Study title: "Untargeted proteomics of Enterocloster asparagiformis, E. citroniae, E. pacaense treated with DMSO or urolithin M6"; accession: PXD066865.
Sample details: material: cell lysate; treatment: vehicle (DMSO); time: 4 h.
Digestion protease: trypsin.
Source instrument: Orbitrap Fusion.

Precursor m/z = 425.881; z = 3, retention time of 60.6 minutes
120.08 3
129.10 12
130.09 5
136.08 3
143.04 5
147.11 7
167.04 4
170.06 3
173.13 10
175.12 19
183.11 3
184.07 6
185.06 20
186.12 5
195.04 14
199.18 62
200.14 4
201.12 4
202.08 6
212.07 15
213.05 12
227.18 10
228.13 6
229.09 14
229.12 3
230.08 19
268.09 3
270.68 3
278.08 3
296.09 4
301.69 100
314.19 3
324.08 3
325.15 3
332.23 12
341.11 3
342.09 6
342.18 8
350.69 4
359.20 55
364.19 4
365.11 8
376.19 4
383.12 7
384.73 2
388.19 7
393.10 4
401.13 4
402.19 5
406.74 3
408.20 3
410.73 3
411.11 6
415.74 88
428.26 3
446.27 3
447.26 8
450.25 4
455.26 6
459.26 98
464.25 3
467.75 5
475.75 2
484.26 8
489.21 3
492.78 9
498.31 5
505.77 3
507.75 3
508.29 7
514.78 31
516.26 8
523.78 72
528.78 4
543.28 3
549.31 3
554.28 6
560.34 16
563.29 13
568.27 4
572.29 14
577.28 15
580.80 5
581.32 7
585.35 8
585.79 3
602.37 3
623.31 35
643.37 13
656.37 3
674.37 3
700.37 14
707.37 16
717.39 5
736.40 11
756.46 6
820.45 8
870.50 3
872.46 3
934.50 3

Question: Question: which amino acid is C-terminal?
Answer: That is arginine (R).

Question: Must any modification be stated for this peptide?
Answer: No.

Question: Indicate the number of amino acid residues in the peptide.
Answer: Residues: 11.

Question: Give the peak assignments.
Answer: y1 +R = 175.12, y5 = 602.37, y5(2+) = 301.69, y6(2+) +D = 359.20, y7(2+) +L = 415.74, y8(2+) +S = 459.26, y9(2+) +E = 523.78, y10(2+) +N = 580.80, b2 +DN = 230.08, y2-NH3 = 314.19, y4-NH3 = 498.31, y5-NH3 = 585.35, y6-NH3 = 700.37, y6-NH3(2+) = 350.69, y7-H2O(2+) = 406.74, y8-H2O(2+) = 450.25, y9-H2O(2+) = 514.78, y10-NH3(2+) = 572.29, b2-H2O = 212.07, b2-NH3 = 213.05, b3-H2O = 341.11, b3-NH3 = 342.09, a2 = 202.08, internal SL-CO = 173.13, internal SL-H2O = 183.11, internal SL = 201.12, internal LD = 229.12

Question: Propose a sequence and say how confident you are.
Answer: DNESLDSALRR
Confidence: secure
Looks chimeric with: LINNIM(+15.99)LDGKK, 3+, precursor 425.58. Ions: y1 = 147.11, b2 = 227.18, y3 = 332.23, y4 = 447.26, b4 = 455.26, y5 = 560.34, y6 = 707.37, y7 = 820.45, y8 = 934.50